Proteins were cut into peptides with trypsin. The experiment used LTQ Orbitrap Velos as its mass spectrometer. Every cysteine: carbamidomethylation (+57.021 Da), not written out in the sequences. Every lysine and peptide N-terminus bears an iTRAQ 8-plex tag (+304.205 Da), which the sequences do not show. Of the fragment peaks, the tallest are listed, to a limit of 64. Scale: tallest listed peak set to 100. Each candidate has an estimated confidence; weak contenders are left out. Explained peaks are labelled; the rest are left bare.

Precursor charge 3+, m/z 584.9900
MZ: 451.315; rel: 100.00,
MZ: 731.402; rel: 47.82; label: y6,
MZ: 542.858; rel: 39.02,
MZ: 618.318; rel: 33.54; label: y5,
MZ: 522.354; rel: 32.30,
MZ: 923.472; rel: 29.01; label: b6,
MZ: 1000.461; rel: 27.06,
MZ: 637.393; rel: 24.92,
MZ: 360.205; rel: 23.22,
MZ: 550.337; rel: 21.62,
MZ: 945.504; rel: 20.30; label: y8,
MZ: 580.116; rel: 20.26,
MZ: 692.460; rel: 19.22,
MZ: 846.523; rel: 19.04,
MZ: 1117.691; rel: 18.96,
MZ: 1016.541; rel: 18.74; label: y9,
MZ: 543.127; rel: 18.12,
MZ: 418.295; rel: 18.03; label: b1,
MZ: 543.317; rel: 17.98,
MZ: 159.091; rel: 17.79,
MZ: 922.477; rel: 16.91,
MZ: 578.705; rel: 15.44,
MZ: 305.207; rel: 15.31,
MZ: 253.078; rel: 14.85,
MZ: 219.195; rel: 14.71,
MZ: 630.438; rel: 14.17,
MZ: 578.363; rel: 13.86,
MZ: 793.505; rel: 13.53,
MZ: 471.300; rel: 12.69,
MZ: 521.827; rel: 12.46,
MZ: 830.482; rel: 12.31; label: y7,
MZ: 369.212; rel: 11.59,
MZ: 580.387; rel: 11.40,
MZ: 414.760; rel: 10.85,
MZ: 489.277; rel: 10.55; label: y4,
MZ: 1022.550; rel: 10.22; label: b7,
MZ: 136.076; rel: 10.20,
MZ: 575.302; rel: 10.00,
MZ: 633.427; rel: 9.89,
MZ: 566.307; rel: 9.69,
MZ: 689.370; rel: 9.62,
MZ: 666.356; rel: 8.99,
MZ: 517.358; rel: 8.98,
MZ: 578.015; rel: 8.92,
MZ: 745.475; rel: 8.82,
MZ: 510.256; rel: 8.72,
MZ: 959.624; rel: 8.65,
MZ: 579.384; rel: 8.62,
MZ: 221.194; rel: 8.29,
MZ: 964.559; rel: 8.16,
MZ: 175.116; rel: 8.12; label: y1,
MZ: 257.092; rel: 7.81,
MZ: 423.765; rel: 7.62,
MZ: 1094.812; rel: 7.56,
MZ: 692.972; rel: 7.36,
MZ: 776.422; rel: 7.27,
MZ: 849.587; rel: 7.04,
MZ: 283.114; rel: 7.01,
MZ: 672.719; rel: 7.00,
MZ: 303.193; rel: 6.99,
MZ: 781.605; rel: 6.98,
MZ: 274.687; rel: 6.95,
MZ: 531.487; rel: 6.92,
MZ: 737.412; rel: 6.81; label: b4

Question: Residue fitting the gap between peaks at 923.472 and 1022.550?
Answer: The gap equals 99.078 and corresponds to valine (V), which has a residue mass of 99.068.

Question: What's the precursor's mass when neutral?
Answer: 1751.948 Da, obtained as 3 × (m/z − 1.00728).

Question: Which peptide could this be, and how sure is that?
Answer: LM(+15.99)TAADVLESLNR
ID confidence: 99%

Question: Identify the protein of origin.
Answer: Uncharacterized protein (PTTT1_LOCUS12233, A0A8J9T1R2), residues 84 to 96.

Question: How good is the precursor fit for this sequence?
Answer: +5.0 ppm, based on a calculated m/z of 584.9871.